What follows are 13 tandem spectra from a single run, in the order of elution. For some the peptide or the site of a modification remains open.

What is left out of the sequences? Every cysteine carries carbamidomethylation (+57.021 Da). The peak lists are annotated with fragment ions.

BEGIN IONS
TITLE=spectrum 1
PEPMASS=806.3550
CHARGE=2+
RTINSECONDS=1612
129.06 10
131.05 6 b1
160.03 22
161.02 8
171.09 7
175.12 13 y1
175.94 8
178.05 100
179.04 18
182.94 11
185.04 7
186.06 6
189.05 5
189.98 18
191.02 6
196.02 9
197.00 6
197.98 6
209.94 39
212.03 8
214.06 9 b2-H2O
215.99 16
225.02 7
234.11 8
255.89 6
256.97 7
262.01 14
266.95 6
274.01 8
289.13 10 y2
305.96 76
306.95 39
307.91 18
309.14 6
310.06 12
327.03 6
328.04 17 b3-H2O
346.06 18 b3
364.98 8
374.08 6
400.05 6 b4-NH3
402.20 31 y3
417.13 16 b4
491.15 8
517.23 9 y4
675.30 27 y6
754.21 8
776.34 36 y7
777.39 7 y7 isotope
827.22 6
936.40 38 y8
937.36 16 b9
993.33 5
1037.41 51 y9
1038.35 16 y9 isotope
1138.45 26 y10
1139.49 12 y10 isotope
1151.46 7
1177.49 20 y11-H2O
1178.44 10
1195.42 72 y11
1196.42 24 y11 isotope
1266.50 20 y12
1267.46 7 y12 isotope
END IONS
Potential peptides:
* (carb)-STNAGTTCTGTDLNR (leaning, 65%)
Neutral mass: 1610.695 Da

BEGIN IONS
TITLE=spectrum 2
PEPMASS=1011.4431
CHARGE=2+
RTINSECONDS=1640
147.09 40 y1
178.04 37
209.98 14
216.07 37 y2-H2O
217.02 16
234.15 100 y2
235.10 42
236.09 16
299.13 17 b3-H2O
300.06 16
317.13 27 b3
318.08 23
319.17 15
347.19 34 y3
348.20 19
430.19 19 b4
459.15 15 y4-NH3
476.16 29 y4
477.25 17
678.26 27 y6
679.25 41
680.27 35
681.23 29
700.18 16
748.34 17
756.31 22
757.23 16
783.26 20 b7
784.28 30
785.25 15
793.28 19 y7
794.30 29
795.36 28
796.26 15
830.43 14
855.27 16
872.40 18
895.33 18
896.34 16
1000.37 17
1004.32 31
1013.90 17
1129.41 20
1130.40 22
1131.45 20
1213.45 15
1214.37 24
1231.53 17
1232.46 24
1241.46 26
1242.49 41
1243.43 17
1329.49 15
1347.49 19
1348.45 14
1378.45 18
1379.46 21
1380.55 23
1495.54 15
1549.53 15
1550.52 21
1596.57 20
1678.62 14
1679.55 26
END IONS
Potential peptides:
* TSQLTDHSEETN(deam)SDELSK (tentative, 40%)
* TSQ(deam)LTDHSEETNSDELSK (doubtful, 20%)
Too few site-determining ions to place the modification firmly.
Neutral mass: 2020.872 Da

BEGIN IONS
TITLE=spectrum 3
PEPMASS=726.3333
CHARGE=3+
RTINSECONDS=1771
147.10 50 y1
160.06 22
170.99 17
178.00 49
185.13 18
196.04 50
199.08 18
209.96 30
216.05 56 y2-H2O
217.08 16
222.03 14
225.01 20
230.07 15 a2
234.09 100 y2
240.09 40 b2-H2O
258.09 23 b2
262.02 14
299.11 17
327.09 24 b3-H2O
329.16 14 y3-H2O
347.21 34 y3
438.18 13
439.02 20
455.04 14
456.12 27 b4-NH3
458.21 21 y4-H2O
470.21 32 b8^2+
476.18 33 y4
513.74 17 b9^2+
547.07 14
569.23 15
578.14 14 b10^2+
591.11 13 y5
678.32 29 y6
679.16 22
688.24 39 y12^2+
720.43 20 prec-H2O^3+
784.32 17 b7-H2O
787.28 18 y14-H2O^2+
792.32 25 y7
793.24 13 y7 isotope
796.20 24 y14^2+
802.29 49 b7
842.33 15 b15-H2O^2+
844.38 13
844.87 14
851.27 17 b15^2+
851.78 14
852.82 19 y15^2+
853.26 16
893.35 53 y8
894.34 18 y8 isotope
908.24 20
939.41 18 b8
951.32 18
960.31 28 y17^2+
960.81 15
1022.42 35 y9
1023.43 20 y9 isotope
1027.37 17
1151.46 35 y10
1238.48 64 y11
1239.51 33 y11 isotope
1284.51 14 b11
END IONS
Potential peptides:
* (fo)-KTSQLTDHSEETNSDELSK (fairly confident, 90%)
Explained intensity: 69%; Bonds covered: 15 of 18; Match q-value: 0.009; Neutral mass: 2175.978 Da

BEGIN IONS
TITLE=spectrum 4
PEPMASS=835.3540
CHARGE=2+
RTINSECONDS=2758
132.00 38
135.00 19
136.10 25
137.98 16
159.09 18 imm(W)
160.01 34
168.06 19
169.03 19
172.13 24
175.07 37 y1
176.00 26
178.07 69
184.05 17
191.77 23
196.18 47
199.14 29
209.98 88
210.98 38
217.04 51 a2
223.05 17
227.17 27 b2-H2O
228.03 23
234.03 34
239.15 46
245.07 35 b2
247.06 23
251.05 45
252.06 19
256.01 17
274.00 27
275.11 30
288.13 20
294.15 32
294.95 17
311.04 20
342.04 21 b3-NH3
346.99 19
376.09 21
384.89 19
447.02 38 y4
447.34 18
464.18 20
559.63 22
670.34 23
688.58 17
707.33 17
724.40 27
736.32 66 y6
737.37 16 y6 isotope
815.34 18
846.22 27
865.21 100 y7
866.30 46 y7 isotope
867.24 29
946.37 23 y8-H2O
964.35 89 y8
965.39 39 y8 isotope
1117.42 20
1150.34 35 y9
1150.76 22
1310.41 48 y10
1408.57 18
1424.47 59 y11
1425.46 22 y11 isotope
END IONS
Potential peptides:
* MINCWVECETNGR as its M+1 isotope (confident, 99%)
Explained intensity: 38%; Bonds covered: 8 of 12; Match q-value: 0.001; Neutral mass: 1668.693 Da (M+1 peak)

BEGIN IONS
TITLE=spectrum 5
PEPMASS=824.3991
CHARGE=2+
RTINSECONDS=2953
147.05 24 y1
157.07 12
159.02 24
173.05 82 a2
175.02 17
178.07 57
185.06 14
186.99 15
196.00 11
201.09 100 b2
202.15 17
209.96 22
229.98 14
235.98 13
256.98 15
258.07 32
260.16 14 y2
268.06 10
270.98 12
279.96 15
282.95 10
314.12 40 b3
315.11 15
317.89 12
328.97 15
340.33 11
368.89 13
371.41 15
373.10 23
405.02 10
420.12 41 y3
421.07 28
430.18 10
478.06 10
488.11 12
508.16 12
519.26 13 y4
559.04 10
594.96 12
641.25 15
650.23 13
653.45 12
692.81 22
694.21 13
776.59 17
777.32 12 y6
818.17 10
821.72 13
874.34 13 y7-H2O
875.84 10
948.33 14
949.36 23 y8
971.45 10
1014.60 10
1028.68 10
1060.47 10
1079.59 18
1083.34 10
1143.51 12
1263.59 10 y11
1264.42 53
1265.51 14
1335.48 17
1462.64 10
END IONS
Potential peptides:
* SLLANAEGDQ(deam)EVCIK (leaning, 65%)
* SLLAN(deam)AEGDQEVCIK (doubtful, 30%)
Too few site-determining ions to place the modification firmly.
Neutral mass: 1646.784 Da

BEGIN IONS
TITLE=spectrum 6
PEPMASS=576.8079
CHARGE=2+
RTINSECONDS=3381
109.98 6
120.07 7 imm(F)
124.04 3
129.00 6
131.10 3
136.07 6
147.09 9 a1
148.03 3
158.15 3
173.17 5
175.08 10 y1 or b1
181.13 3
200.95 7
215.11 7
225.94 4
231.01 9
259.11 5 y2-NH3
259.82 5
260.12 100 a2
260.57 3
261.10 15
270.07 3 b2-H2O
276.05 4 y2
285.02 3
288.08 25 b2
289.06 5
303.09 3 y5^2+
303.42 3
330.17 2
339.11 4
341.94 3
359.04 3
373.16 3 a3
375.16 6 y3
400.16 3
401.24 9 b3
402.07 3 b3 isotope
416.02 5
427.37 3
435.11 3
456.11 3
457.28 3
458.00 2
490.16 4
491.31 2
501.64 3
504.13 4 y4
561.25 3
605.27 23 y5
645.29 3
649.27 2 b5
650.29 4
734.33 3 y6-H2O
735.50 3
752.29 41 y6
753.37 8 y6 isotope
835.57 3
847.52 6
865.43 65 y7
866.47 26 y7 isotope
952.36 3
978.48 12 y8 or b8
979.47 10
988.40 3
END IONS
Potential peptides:
* (carb)-MLLFTEVTR (leaning, 80%)
Neutral mass: 1151.601 Da

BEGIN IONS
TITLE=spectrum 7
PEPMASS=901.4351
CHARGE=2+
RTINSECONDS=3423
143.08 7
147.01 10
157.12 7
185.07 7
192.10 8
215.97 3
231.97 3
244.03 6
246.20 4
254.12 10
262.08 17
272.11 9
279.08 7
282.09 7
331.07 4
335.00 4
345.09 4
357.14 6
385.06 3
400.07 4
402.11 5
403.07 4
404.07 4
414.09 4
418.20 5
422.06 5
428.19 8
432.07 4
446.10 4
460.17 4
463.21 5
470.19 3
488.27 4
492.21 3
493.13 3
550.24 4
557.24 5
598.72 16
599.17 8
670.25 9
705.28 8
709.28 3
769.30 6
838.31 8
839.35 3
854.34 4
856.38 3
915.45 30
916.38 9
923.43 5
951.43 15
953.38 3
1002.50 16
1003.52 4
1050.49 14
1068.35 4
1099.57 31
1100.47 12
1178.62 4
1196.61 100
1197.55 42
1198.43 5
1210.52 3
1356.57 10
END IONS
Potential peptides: no reliable match
Neutral mass: 1800.856 Da

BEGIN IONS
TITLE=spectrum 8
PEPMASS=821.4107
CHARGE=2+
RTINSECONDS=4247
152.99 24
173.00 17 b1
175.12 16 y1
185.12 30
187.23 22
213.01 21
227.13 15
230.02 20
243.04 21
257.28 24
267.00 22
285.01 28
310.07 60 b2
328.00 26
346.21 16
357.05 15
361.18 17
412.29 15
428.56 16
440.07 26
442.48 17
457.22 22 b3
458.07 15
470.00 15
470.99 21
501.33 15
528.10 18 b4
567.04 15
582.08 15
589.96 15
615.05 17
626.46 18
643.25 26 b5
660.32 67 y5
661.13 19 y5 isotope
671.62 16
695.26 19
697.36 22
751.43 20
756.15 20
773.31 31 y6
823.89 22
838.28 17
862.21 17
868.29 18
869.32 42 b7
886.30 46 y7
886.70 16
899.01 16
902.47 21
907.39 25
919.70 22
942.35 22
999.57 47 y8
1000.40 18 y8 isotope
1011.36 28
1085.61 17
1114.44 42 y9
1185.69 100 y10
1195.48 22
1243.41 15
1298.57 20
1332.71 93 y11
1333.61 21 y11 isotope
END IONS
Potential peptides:
* (carb)-EHFADLLLSNHFR (fairly confident, 90%)
Explained intensity: 43%; Bonds covered: 9 of 12; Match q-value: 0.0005; Neutral mass: 1640.807 Da

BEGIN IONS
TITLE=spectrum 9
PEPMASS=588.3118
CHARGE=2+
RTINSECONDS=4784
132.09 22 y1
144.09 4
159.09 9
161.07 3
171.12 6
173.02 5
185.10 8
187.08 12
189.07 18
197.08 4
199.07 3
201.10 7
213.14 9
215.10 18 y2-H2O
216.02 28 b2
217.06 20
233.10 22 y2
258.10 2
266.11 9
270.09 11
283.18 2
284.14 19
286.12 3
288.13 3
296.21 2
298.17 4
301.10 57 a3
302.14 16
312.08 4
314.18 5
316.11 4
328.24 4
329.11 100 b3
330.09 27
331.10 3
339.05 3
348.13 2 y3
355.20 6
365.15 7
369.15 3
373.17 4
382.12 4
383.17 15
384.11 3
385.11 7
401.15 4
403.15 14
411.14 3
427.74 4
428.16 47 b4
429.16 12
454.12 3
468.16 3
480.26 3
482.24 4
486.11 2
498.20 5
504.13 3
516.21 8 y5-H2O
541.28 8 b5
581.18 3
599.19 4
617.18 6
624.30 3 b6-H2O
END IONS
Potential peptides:
* (carb)-GDIVLTSVDTL (fairly confident, 90%)
Explained intensity: 47%; Bonds covered: 7 of 10; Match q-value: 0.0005; Neutral mass: 1174.609 Da

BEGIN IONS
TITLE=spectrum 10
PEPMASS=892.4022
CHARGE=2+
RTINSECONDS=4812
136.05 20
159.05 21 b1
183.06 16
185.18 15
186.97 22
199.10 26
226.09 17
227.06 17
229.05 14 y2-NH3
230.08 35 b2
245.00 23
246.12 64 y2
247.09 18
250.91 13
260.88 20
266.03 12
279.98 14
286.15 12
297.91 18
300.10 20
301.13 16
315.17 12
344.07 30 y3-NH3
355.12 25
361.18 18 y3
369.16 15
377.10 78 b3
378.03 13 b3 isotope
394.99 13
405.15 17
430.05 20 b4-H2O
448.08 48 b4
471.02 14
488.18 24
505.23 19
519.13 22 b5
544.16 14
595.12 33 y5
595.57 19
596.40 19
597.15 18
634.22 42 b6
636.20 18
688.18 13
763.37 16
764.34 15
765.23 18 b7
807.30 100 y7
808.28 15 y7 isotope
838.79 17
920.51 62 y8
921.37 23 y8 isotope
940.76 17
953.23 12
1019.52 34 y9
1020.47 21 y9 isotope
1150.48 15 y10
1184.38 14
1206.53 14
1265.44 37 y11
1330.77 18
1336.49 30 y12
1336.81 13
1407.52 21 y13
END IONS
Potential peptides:
* (carb)-DAFAADMVLPDSFDAR (fairly confident, 90%)
Explained intensity: 55%; Bonds covered: 12 of 15; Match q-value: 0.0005; Neutral mass: 1782.790 Da

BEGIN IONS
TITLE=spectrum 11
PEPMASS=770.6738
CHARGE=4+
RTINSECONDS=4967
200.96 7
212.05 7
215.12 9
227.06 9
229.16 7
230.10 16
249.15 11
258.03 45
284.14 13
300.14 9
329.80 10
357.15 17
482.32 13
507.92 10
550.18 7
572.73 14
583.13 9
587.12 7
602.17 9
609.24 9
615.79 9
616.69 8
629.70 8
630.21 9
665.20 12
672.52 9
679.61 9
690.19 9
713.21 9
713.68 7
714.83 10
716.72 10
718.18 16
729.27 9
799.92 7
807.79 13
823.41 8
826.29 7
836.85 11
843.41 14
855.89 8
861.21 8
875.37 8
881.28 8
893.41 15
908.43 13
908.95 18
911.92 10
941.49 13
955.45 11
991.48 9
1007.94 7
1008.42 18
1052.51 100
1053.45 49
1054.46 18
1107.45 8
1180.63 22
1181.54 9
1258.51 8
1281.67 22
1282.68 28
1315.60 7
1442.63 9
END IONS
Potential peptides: none found
Neutral mass: 3078.666 Da

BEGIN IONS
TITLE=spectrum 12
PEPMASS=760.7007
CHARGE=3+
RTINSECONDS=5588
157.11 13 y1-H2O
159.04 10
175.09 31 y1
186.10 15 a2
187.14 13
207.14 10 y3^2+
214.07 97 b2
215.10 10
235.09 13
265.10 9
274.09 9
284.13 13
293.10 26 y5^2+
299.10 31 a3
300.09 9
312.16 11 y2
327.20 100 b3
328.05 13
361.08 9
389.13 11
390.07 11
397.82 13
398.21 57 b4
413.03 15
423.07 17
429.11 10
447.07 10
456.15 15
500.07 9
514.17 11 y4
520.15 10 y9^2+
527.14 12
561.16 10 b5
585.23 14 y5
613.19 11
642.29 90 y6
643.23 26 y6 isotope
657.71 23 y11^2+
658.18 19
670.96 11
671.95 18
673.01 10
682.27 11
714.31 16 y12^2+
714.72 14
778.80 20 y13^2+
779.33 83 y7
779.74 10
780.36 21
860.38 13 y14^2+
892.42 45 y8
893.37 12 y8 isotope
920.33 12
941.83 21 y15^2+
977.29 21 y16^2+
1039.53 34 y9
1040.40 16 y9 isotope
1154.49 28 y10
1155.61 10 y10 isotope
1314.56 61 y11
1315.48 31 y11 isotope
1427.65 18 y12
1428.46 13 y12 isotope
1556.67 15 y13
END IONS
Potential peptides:
* (carb)-GILAYYEICDFLHGATTHR (fairly confident, 90%)
Explained intensity: 74%; Bonds covered: 17 of 18; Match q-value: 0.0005; Neutral mass: 2279.080 Da

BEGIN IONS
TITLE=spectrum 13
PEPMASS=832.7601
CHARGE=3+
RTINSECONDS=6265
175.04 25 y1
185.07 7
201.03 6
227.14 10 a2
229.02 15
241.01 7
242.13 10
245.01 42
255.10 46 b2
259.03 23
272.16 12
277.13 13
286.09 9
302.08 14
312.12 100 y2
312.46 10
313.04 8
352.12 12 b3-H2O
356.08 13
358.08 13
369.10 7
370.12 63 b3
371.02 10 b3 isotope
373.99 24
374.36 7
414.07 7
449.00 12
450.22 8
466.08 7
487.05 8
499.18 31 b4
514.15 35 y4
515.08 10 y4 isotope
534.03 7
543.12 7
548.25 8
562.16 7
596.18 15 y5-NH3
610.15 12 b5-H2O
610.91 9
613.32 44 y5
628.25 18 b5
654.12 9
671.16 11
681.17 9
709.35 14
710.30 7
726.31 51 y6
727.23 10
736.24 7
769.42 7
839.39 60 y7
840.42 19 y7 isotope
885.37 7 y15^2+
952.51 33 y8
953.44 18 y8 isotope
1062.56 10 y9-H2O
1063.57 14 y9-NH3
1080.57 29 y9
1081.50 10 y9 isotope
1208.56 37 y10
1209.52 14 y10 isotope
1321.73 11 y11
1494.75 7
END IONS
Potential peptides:
* (fo)-ILDEEVFEGDIQQLLLVSDHR (leaning, 80%)
Neutral mass: 2495.258 Da

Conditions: Enzymatic digestion was performed using trypsin. Fragmentation type: HCD. Expect fragment mass errors of up to 0.5 m/z.